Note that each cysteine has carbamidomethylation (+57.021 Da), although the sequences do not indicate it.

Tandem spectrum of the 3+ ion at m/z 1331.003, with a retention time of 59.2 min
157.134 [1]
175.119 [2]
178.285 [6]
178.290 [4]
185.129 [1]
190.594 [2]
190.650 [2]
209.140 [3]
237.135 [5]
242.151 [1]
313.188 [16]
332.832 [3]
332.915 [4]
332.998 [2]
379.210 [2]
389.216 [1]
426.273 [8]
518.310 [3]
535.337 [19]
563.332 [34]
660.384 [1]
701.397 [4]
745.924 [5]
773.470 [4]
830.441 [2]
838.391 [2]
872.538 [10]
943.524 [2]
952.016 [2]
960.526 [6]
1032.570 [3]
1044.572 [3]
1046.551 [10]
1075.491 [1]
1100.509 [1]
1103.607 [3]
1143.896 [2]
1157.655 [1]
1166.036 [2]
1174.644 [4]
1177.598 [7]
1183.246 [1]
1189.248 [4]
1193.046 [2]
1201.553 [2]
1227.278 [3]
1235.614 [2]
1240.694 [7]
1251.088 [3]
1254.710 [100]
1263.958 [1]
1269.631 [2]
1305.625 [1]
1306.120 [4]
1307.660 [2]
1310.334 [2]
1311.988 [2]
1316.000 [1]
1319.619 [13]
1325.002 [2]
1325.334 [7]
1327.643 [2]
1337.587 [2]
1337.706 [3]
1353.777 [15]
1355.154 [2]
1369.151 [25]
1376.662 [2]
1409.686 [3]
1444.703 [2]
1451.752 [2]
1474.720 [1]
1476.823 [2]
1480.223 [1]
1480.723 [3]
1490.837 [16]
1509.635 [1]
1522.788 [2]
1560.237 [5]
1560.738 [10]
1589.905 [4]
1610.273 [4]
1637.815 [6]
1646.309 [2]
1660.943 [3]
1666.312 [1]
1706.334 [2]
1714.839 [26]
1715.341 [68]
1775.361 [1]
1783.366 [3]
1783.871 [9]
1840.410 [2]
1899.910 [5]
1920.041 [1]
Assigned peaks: y11 at 1254.710; y31^2+ iso1 at 1715.341; b5 at 563.332; y31^2+ at 1714.839; b25^2+ at 1369.151; a5 at 535.337; y13 at 1490.837; b3 at 313.188; y12 at 1353.777; b24^2+ at 1319.619; y28^2+ iso1 at 1560.738; y19^2+ at 1046.551; b8 at 872.538; y32^2+ iso1 at 1783.871; b4 at 426.273; p-NH3^3+ at 1325.334; y21^2+ at 1177.598; y17^2+ at 960.526; b15 at 1637.815; b17 at 1899.910; y28^2+ at 1560.237; internal VH at 237.135; y13^2+ at 745.924; y6 at 701.397; b11 at 1174.644; b7 at 773.470; y14 at 1589.905; y15 at 1660.943; b10 at 1103.607; internal VH-CO at 209.140; b12 at 1337.706; y27^2+ iso1 at 1480.723; y32^2+ at 1783.366; y9 at 1044.572; b9 at 1032.570; b23^2+ at 1251.088; y31-NH3^2+ at 1706.334; b13 at 1451.752; b22^2+ at 1201.553; y1 at 175.119; y7 at 830.441; b14 at 1522.788; y8 at 943.524; y17-NH3^2+ at 952.016; b21^2+ at 1166.036; y24^2+ at 1327.643; y26^2+ at 1444.703; internal QLH at 379.210; b22-NH3^2+ at 1193.046; y34^3+ at 1269.631; p-H2O^3+ at 1325.002; y27^2+ at 1480.223; y17 at 1920.041; y30^2+ at 1666.312; y3 at 389.216; b2 at 185.129; b20^2+ at 1100.509; b6 at 660.384; a2 at 157.134; y10 at 1157.655; internal IQ at 242.151
Leading candidate: AIQLHPLVCAAYNADFDGDQMAVHVPLTLEAQLE[+14.0157]AR (0.85)
Modified residues: methylation on E34; Molecular formula: C176H276N48O54S2; Intensity explained: 86%; Cleavages seen: 29 of 35; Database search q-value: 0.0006; Protein match: DNA-directed RNA polymerase subunit beta' (rpoC, P0A8T8); Protein positions: 446-481; Organism: Escherichia coli; Observed mass: 3989.987 Da; Order not fixed by the main ion series: A1-I2, F16-D17, G18-D19, A31-L33, E34-A35

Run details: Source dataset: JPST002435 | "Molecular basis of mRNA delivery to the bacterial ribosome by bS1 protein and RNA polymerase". Sample origin: Escherichia coli. Sample details: fraction: peptide SEC fraction 5. Digestion enzyme: trypsin. Measured on Orbitrap Fusion Lumos (HCD).